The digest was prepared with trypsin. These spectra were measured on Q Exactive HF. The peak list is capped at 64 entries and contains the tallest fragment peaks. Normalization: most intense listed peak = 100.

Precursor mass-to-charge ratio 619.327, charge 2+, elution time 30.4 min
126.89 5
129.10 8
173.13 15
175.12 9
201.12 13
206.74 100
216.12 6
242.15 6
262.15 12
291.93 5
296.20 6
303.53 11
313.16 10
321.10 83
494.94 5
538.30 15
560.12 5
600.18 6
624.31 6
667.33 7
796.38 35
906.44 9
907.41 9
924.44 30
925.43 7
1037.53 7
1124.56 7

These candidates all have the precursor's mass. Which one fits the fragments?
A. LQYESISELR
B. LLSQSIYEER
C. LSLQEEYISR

Choice C, LSLQEEYISR.

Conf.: 99%
What each peak is: {"175.12": "y1", "262.15": "y2", "538.30": "y4", "667.33": "y5", "796.38": "y6", "924.44": "y7", "1037.53": "y8", "1124.56": "y9", "201.12": "b2", "907.41": "y7-NH3", "296.20": "b3-H2O", "173.13": "a2"}